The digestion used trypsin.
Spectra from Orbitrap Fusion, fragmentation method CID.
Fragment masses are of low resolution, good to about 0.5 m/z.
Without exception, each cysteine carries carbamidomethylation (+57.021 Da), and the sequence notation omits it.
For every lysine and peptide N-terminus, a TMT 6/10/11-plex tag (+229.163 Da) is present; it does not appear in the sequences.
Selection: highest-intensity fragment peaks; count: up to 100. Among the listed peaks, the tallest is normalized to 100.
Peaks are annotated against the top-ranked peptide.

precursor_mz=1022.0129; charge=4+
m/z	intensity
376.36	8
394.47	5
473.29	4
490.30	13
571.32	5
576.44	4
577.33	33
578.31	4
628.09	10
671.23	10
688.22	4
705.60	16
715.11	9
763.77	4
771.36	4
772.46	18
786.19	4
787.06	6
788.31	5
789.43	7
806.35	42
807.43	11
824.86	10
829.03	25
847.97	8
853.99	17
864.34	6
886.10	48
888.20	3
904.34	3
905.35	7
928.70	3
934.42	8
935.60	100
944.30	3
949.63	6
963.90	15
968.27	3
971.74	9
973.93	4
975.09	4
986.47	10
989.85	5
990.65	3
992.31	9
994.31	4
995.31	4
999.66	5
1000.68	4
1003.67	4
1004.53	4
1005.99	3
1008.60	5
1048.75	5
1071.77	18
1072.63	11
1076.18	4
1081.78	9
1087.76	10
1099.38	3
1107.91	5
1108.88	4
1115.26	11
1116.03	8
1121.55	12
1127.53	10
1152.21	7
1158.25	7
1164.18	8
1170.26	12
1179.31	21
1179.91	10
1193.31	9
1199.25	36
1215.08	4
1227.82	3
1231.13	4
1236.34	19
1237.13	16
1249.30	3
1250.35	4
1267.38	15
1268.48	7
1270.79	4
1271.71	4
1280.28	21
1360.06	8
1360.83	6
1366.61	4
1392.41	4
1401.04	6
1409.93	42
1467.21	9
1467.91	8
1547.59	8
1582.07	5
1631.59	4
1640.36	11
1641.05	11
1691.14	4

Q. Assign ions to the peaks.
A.
m/z 376.36: y1 +K
m/z 490.30: y2 +N
m/z 577.33: y3 +S
m/z 705.60: y4 +Q
m/z 806.35: y5 +T
m/z 992.31: y7 +SV
m/z 1267.38: y9 +DC
m/z 1366.61: y10 +V
m/z 971.74: y15++
m/z 1158.25: y19++
m/z 1215.08: y20++ +N
m/z 628.09: b7++
m/z 715.11: b9++ +SS
m/z 772.46: b10++ +D
m/z 829.03: b11++ +L
m/z 886.10: b12++ +N
m/z 935.60: b13++ +V
m/z 1179.91: b18++
m/z 1280.28: b20++ +NS
m/z 1360.06: b21++ +C
m/z 1409.93: b22++ +V
m/z 1467.21: b23++ +D
m/z 1547.59: b24++ +C
m/z 1640.36: b26++ +SV
m/z 473.29: y2-NH3
m/z 789.43: y5-NH3
m/z 963.90: b14++ or y15-NH3++
m/z 578.31: y3 isotope
m/z 807.43: y5 isotope
m/z 1268.48: y9 isotope

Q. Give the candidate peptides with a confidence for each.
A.
1. ISKPQELSSDLNVGDTSQNSCVDCSVTQSNK (firm)

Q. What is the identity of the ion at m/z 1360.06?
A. The m/z 1360.06 peak is b21++, meaning the first 21 residues (ISKPQELSSDLNVGDTSQNSC), charge 2+.